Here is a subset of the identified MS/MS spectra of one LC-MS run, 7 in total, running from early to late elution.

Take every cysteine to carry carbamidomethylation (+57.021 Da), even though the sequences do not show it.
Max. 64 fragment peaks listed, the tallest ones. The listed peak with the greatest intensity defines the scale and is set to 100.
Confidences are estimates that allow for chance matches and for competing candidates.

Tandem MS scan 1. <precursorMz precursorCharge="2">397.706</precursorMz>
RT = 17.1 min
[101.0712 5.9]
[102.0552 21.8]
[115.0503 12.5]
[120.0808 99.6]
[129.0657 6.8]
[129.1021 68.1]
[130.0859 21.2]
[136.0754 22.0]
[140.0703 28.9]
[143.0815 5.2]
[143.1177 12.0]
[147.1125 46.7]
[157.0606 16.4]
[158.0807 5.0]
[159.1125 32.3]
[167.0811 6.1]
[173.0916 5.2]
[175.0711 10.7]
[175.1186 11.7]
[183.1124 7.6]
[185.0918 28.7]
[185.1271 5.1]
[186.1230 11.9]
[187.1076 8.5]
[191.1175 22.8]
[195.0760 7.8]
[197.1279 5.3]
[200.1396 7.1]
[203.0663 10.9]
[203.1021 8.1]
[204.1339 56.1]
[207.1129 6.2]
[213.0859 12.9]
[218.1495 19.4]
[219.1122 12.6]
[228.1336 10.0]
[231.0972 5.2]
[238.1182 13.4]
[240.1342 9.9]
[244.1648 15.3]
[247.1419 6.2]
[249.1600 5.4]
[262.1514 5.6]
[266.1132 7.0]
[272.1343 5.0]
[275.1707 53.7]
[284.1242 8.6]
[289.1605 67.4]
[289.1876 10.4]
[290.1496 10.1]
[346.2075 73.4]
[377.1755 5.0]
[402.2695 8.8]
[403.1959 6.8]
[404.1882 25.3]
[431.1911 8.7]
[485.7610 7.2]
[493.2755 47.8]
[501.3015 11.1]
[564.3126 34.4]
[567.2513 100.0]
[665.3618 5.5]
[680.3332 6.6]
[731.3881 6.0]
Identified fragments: {"y1 +K": 147.11, "y2 +G": 204.13, "y3 +A": 275.17, "y4 +A": 346.21, "y5 +F": 493.28, "y5^2": 247.14, "y6 +A": 564.31, "y7 +T": 665.36, "b2 +ET": 231.10, "y1-H2O": 129.10, "y1-NH3": 130.09, "y2-H2O": 186.12, "y2-NH3": 187.11, "b2-H2O": 213.09, "b3-H2O": 284.12, "b4-H2O": 431.19, "a1": 102.06, "a2": 203.10, "int(AG-CO)": 101.07, "int(AG)": 129.07, "int(AA)": 143.08, "int(TA)": 173.09, "int(AF-CO)": 191.12, "int(AF)": 219.11, "int(AFA)": 290.15, "Imm-F": 120.08}
Sequence: ETAFAAGK
How sure: very high
Monoisotopic mass: 793.3970 Da | Bonds covered: 7 of 7 | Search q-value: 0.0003 | Organism: Marchantia polymorpha

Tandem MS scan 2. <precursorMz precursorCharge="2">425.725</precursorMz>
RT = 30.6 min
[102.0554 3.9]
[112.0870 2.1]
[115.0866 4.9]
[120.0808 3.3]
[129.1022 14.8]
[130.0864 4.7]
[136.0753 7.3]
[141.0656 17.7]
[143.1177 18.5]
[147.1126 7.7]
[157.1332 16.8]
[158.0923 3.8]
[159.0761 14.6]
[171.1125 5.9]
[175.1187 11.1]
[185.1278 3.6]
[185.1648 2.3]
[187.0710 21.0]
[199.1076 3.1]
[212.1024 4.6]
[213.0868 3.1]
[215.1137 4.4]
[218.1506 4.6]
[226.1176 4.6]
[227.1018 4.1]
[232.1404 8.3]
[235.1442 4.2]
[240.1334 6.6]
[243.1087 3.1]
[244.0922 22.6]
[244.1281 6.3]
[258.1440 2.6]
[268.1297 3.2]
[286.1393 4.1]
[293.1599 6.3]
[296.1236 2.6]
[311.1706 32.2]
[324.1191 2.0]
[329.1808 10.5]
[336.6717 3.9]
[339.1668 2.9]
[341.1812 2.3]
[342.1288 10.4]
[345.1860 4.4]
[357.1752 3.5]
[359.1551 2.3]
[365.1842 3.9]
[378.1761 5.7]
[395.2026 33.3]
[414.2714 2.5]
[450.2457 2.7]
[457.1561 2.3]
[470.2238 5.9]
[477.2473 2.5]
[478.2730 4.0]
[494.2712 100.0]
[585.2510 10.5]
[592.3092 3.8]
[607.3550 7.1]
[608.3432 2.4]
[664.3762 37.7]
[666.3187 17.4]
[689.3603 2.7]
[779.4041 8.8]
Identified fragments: {"y1 +R": 175.12, "y2 +G": 232.14, "y3 +Y": 395.20, "y4 +V": 494.27, "y5 +I": 607.36, "y6 +G": 664.38, "y7 +D": 779.40, "b2 +AD": 187.07, "b3 +G": 244.09, "b4 +I": 357.18, "y1-NH3": 158.09, "y2-NH3": 215.11, "y3-NH3": 378.18, "y4-NH3": 477.25, "b4-H2O": 339.17, "a2": 159.08, "a4": 329.18, "int(GI-CO)": 143.12, "int(GI)": 171.11, "int(DGI)": 286.14, "Imm-R-NH3": 112.09, "Imm-Y": 136.08}
Sequence: ADGIVYGR
How sure: very high
Monoisotopic mass: 849.4345 Da | Bonds covered: 7 of 7 | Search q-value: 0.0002 | Organism: Marchantia polymorpha

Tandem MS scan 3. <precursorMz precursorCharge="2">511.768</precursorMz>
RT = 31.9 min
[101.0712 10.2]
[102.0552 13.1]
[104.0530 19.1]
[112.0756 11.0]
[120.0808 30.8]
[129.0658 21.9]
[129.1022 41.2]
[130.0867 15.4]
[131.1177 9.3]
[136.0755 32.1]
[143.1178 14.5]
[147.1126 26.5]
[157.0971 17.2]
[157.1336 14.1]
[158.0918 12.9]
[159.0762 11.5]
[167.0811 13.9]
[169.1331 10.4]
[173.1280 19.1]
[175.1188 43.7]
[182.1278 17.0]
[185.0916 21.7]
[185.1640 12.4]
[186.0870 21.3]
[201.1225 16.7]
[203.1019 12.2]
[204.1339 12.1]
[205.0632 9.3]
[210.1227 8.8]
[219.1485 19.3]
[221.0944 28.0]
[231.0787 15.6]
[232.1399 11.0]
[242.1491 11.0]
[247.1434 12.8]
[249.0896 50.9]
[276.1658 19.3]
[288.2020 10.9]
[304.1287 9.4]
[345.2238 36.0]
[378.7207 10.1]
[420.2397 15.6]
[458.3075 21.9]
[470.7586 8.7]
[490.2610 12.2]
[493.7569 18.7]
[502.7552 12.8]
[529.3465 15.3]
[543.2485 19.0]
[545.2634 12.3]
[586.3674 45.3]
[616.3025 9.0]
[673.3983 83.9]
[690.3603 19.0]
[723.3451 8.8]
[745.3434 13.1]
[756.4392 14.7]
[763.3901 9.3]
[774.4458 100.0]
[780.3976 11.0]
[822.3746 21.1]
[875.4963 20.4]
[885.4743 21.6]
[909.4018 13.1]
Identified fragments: {"y1 +R": 175.12, "y2 +I": 288.20, "y3 +G": 345.22, "y4 +I": 458.31, "y5 +A": 529.35, "y6 +G": 586.37, "y7 +S": 673.40, "y8 +T": 774.45, "y9 +T": 875.50, "b2 +M(ox)T": 249.09, "y1-NH3": 158.09, "y8-H2O": 756.44, "y8-H2O^2": 378.72, "b2-CH4SO": 185.09, "b2-H2O": 231.08, "a2": 221.09, "int(GA-CO)": 101.07, "int(GA)": 129.07, "int(TT)": 203.10, "int(GAI)": 242.15, "Imm-M": 104.05}
Sequence: M(ox)TTSGAIGIR
How sure: very high
Monoisotopic mass: 1021.5226 Da | Bonds covered: 9 of 9 | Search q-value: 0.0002

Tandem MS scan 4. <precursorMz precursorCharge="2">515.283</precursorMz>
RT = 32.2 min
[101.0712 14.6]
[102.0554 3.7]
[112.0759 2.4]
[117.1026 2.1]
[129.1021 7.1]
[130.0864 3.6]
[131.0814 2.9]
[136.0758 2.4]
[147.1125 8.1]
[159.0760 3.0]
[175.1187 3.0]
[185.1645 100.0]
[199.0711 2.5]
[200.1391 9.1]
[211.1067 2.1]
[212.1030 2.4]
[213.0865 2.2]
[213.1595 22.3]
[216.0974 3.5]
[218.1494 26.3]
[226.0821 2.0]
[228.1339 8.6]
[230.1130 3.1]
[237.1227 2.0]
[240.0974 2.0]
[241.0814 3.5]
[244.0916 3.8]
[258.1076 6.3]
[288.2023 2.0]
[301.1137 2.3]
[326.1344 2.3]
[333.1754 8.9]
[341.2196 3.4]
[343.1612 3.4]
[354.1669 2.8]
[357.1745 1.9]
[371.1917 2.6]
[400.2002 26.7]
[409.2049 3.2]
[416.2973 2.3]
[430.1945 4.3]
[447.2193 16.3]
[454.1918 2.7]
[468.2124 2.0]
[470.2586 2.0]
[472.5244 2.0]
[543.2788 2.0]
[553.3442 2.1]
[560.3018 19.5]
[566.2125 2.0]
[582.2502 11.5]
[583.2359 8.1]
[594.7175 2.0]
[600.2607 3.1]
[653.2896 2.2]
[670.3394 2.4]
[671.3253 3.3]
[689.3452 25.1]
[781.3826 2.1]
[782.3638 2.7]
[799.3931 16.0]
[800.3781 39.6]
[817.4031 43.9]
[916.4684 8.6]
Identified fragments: {"y1 +K": 147.11, "y2 +A": 218.15, "y3 +D": 333.18, "y4 +N": 447.22, "y5 +L": 560.30, "y6 +E": 689.35, "y7 +Q": 817.40, "y7^2": 409.20, "y8 +V": 916.47, "b2 +LV": 213.16, "b3 +Q": 341.22, "b4 +E": 470.26, "y1-H2O": 129.10, "y1-NH3": 130.09, "y2-H2O": 200.14, "y4-NH3": 430.19, "y5-NH3": 543.28, "y7-H2O": 799.39, "y7-NH3": 800.38, "y7-H2O^2": 400.20, "a2": 185.16, "int(VQ)": 228.13, "int(QE-CO)": 230.11, "int(QE-H2O)": 240.10, "int(QE)": 258.11, "int(NDA)": 301.11, "int(LND)": 343.16, "int(VQE)": 357.17, "int(QEL)": 371.19, "Imm-Q": 101.07, "Imm-E": 102.06}
Sequence: LVQELNDAK
How sure: very high
Monoisotopic mass: 1028.5502 Da | Bonds covered: 8 of 8 | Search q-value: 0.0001

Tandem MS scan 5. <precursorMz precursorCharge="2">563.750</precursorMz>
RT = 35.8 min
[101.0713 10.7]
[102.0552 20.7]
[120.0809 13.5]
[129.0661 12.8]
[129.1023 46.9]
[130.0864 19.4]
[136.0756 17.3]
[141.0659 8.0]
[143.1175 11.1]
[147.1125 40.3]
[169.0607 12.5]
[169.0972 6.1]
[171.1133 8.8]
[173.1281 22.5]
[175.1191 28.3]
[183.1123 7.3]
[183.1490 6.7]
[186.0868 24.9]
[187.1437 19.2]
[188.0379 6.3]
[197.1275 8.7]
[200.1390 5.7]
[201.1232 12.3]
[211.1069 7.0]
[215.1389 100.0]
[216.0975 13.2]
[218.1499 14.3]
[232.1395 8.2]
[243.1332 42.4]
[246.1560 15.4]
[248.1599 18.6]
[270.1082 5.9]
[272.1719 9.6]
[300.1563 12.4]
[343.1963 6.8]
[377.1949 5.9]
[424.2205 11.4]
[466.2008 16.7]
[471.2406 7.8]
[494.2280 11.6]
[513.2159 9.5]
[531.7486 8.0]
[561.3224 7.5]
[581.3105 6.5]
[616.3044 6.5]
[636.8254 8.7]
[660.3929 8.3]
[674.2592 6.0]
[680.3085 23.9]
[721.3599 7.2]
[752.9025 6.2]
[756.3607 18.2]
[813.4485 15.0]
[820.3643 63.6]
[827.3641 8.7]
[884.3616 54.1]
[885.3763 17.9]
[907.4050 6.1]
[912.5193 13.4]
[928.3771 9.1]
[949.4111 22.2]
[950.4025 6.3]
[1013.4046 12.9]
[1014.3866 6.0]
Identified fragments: {"y1 +K": 147.11, "y2 +A": 218.15, "y4 +M(ox)E": 494.23, "y5 +W": 680.31, "y7 +GM(ox)": 884.36, "y8 +E": 1013.40, "b2 +LE": 243.13, "b3 +G": 300.16, "y1-H2O": 129.10, "y1-NH3": 130.09, "y2-H2O": 200.14, "y2-NH3": 201.12, "y5-CH4SO": 616.30, "y7-CH4SO": 820.36, "y8-CH4SO": 949.41, "a2": 215.14, "precursor-CH4SO^2": 531.75, "Imm-E": 102.06}
Sequence: LEGM(ox)WM(ox)EAK
How sure: very high
Monoisotopic mass: 1125.4835 Da | Bonds covered: 7 of 8 | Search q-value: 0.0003

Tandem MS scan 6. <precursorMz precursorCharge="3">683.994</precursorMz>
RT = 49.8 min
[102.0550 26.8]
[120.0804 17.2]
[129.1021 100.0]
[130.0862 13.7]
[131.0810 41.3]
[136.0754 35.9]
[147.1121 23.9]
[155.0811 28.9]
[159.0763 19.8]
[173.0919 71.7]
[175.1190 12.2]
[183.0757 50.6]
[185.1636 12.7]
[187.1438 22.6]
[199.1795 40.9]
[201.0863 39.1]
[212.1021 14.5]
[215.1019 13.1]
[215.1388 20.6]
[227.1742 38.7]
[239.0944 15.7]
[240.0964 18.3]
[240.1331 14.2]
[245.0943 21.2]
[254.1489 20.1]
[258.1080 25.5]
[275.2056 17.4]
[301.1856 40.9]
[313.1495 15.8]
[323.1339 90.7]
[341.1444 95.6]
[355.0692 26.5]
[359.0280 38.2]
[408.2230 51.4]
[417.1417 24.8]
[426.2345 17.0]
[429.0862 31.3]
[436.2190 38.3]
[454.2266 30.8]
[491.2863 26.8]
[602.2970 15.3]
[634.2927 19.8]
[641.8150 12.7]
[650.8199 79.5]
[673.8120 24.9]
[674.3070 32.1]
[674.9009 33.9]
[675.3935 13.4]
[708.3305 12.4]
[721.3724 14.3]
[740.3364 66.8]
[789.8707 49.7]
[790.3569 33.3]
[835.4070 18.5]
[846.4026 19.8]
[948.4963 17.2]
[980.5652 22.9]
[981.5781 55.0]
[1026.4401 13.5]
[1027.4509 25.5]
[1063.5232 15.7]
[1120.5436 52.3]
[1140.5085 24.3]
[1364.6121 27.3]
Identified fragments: {"y1 +K": 147.11, "y2 +K": 275.21, "y4 +SE": 491.29, "y6 +TE": 721.37, "y7 +N": 835.41, "y8 +L": 948.50, "y9 +D": 1063.52, "y10 +G": 1120.54, "y11^2 +M(ox)": 634.29, "y12 +P": 1364.61, "y13^2 +D": 740.34, "y14^2 +V": 789.87, "y15^2 +I": 846.40, "b2 +EA": 201.09, "b3 +G": 258.11, "y1-H2O": 129.10, "y1-NH3": 130.09, "y11-CH4SO^2": 602.30, "y12-H2O^2": 673.81, "y12-NH3^2": 674.31, "y13-CH4SO^2": 708.33, "b2-H2O": 183.08, "b3-H2O": 240.10, "b4-H2O": 341.14, "b5-H2O": 454.23, "a1": 102.06, "a2": 173.09, "int(DPM(ox)G)": 417.14}
Sequence: EAGTIVDPM(ox)GDLNTESEKK
How sure: very high
Monoisotopic mass: 2048.9572 Da | Bonds covered: 15 of 18 | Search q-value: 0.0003

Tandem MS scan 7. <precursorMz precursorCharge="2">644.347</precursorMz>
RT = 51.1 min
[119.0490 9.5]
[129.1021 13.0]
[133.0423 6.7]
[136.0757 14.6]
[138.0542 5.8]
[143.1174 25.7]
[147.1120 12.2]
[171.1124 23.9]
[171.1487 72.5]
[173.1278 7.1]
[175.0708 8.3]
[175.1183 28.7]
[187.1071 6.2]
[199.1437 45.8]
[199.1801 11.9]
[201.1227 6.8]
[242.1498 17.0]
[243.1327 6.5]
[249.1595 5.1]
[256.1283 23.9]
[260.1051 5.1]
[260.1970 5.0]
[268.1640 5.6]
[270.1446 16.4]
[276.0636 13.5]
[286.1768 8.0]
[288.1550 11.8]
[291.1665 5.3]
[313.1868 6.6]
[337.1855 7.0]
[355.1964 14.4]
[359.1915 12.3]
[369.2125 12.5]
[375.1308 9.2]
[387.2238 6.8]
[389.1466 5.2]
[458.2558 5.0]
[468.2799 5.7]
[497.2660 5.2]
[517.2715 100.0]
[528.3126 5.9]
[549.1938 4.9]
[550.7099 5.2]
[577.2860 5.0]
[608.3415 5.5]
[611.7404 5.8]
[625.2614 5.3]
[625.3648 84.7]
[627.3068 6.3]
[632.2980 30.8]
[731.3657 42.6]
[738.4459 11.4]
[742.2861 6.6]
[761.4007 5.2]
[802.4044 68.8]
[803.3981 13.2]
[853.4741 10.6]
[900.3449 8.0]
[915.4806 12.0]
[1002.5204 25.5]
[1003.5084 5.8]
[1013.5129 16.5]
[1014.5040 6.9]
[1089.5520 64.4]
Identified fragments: {"y1 +R": 175.12, "y5": 517.27, "y6 +D": 632.30, "y7 +V": 731.37, "y8 +A": 802.40, "y9 +L": 915.48, "y10 +S": 1002.52, "y11 +S": 1089.55, "b2 +VV": 199.14, "b3 +S": 286.18, "b3-H2O": 268.16, "b4-H2O": 355.20, "b5-H2O": 468.28, "a2": 171.15, "int(AV-CO)": 143.12, "int(AV)": 171.11, "int(SL-CO)": 173.13, "int(SS)": 175.07, "int(VS)": 187.11, "int(SL)": 201.12, "int(PTG)": 256.13, "int(SSL-H2O)": 270.14, "int(SSL)": 288.16, "int(SSLA)": 359.19, "int(VSSL)": 387.22}
Sequence: VVSSLAVDPTGSR
How sure: very high
Monoisotopic mass: 1286.6830 Da | Bonds covered: 8 of 12 | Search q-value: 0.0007

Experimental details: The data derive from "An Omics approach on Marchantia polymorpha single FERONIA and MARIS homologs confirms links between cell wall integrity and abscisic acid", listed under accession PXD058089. This sample is of Marchantia polymorpha origin. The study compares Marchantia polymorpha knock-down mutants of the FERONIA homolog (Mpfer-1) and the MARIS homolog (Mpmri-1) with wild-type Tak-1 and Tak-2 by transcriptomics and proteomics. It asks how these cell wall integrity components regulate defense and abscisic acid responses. Thalli with rhizoids ground, urea/DTT extraction, chloroform-methanol precipitation, trypsin digest; pooled library SCX StageTip fractionation; EASY-nLC 1200 C18 nanoLC, Q Exactive Plus, data-dependent Top15 HCD. Experimental condition: run type: fraction series; material: thallus with rhizoids; pooled conditions: Tak-1, Tak-2, Mpfer-1, Mpmri-1; extract: strong cation exchange fractionation; fraction: SCX fraction 5. Proteins were subjected to digestion with trypsin. The instrument was Q Exactive Plus, and the fragmentation method was HCD.